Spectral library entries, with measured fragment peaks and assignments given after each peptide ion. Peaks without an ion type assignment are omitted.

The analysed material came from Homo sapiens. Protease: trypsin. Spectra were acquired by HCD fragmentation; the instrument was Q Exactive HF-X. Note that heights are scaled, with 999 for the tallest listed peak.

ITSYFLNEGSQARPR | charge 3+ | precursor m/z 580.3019
```text
#1 120.0808=173 (imm(F))
#2 136.0755=138 (imm(Y))
#3 159.0753=21 (internal EG-CO)
#4 169.0599=34 (internal EG-H2O)
#5 175.1184=159 (y1+)
#6 187.0715=30 (internal EG)
#7 187.1438=389 (a2+)
#8 197.1281=137 (b2-H2O+)
#9 215.1386=232 (b2+)
#10 223.1063=94 (internal SY-CO)
#11 233.1645=41 (internal FL-CO)
#12 244.0926=24 (internal NE)
#13 251.1021=62 (internal SY)
#14 261.1586=27 (internal FL)
#15 272.1693=80 (y2+)
#16 284.1601=92 (b3-H2O+)
#17 334.1393=30 (internal TSY-H2O)
#18 352.1514=22 (internal TSY)
#19 380.1572=22 (internal SYF-H2O)
#20 386.2155=71 (y7++)
#21 398.1692=48 (internal SYF)
#22 450.7353=31 (y8++)
#23 507.7571=175 (y9++)
#24 564.2986=299 (y10++)
#25 637.8334=384 (y11++)
#26 697.3658=23 (y6-NH3+)
#27 719.3651=273 (y12++)
#28 753.8704=53 (y13-H2O++)
#29 754.3790=94 (y13-H2O++ isotope)
#30 762.8788=999 (y13++)
#31 771.4146=28 (y7+)
#32 804.3943=51 (y14-H2O++)
#33 813.4019=484 (y14++)
#34 883.4306=21 (y8-NH3+)
#35 997.4797=45 (y9-NH3+)
#36 1014.5107=24 (y9+)
#37 1110.5601=26 (y10-NH3+)
```
Certainty: firm

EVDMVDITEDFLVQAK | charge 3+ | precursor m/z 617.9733
```text
#1 129.1021=401 (y1-H2O+)
#2 130.0858=180 (y1-NH3+)
#3 147.1125=247 (y1+)
#4 201.1233=927 (a2+)
#5 211.1070=274 (b2-H2O+)
#6 218.1497=539 (y2+)
#7 229.1182=245 (b2+)
#8 326.1325=423 (b3-H2O+)
#9 328.1964=319 (y3-H2O+)
#10 329.1815=331 (y3-NH3+)
#11 344.1437=304 (b3+)
#12 346.2075=588 (y3+)
#13 445.2757=999 (y4+)
#14 457.1731=369 (b4-H2O+)
#15 459.2244=117 (internal MVDI)
#16 461.1681=222 (internal DMVD)
#17 475.1838=271 (b4+)
#18 475.2567=107 (y8++)
#19 556.2399=288 (b5-H2O+)
#20 558.3599=683 (y5+)
#21 574.2486=205 (b5+)
#22 705.4250=484 (y6+)
#23 802.3577=101 (b7+)
#24 820.4543=702 (y7+)
#25 949.4937=301 (y8+)
#26 1050.5433=335 (y9+)
```
Certainty: firm

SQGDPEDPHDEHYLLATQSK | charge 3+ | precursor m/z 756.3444
```text
#1 188.1021=75 (a2+)
#2 198.0858=38 (b2-H2O+)
#3 199.0711=149 (b2-NH3+)
#4 199.1065=60 (internal PE-CO)
#5 216.0973=999 (b2+)
#6 216.1333=41 (y2-H2O+)
#7 227.1019=82 (internal PE)
#8 234.1443=173 (y2+)
#9 235.1192=60 (internal PH)
#10 256.0908=61 (b3-NH3+)
#11 273.1187=145 (b3+)
#12 301.1132=52 (internal QGD)
#13 342.1286=341 (internal DPE)
#14 344.1903=40 (y3-H2O+)
#15 350.1422=53 (internal DPH)
#16 362.2017=73 (y3+)
#17 370.1328=39 (b4-H2O+)
#18 371.1171=177 (b4-NH3+)
#19 388.1438=216 (b4+)
#20 463.2507=188 (y4+)
#21 479.1864=57 (internal EDPH)
#22 534.2886=218 (y5+)
#23 647.3746=132 (y6+)
#24 691.2617=42 (internal PEDPHD)
#25 721.3532=142 (y12++)
#26 729.2562=43 (b7+)
#27 760.4518=126 (y7+)
#28 760.8760=126 (y13-H2O++)
#29 769.8792=982 (y13++)
#30 827.3865=73 (y14++)
#31 882.8912=41 (y15-H2O++)
#32 923.5117=96 (y8+)
#33 931.4285=84 (y16-H2O++)
#34 940.4434=787 (y16++)
#35 1017.4617=38 (b18++)
#36 1026.4608=243 (y18++)
#37 1060.5594=79 (y9+)
#38 1189.5974=79 (y10+)
#39 1304.6274=75 (y11+)
#40 1538.7310=69 (y13+)
```
Certainty: firm